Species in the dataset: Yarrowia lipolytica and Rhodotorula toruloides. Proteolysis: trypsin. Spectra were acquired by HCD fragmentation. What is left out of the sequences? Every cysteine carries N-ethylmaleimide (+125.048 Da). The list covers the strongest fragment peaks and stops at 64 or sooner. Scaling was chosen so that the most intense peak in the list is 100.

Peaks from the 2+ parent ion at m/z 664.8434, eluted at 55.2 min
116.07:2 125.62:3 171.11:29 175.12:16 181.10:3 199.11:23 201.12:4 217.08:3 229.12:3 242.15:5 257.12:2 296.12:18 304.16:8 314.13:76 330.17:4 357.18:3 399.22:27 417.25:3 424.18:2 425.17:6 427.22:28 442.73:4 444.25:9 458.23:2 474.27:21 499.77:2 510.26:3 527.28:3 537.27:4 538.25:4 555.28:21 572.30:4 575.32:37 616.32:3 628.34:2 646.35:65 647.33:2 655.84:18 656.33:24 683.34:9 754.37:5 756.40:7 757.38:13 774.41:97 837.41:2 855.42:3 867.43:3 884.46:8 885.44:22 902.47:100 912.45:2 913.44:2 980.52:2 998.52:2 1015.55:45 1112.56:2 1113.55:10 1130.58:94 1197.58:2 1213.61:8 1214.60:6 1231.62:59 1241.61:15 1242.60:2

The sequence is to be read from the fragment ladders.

With a charge of 2+, the precursor at m/z 664.8434 amounts to 1327.672 Da as a neutral molecule.

We read the y series from the C-terminus, starting from water plus a proton (19.018):
y1 175.12: +156.10 = R
y2 304.16: +129.04 = E
y3 417.25: +113.09 = L/I
y4 474.27: +57.02 = G
y5 575.32: +101.05 = T
y6 646.35: +71.03 = A
y7 774.41: +128.06 = Q
y8 902.47: +128.06 = Q
y9 1015.55: +113.08 = L/I
y10 1130.58: +115.03 = D
y11 1231.62: +101.04 = T
The last y ion falls 97.06 short of MH+, which corresponds to P

b series, read from the N-terminus, starting from a proton (1.007):
b2 199.11: +198.10 = tentatively P + T, order unknown
b3 314.13: +115.02 = D
b4 427.22: +113.09 = L/I
b5 555.28: +128.06 = Q
b6 683.34: +128.06 = Q
b7 754.37: +71.03 = A
b8 855.42: +101.05 = T
b9 912.45: +57.03 = G
Last b ion to whole peptide (MH+, less water): 398.22 = unidentified residues

The peptide PTDLQQATGLER is the match, with a theoretical mass of 1327.673 Da. Note that the steps do not separate L from I.

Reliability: 0.99
Marked peaks: [(175.12, "y1 +R"), (304.16, "y2 +E"), (417.25, "y3 +L"), (474.27, "y4 +G"), (575.32, "y5 +T"), (646.35, "y6 +A"), (774.41, "y7 +Q"), (902.47, "y8 +Q"), (1015.55, "y9 +L"), (1130.58, "y10 +D"), (1231.62, "y11 +T"), (616.32, "y11++"), (199.11, "b2 +PT"), (314.13, "b3 +D"), (427.22, "b4 +L"), (555.28, "b5 +Q"), (683.34, "b6 +Q"), (754.37, "b7 +A"), (855.42, "b8 +T"), (912.45, "b9 +G"), (628.34, "y6-H2O"), (756.40, "y7-H2O"), (757.38, "y7-NH3"), (884.46, "y8-H2O"), (885.44, "y8-NH3"), (442.73, "y8-H2O++"), (998.52, "y9-NH3"), (499.77, "y9-NH3++"), (1112.56, "y10-H2O"), (1113.55, "y10-NH3"), (1213.61, "y11-H2O"), (1214.60, "y11-NH3"), (181.10, "b2-H2O"), (296.12, "b3-H2O"), (537.27, "b5-H2O"), (538.25, "b5-NH3"), (837.41, "b8-H2O"), (171.11, "a2"), (399.22, "a4"), (527.28, "a5"), (655.84, "precursor-H2O++"), (656.33, "precursor-NH3++"), (201.12, "int(DL-CO)"), (217.08, "int(TD)"), (229.12, "int(DL)"), (242.15, "int(LQ)"), (257.12, "int(QQ)"), (330.17, "int(TDL)"), (357.18, "int(DLQ)"), (458.23, "int(TDLQ)")]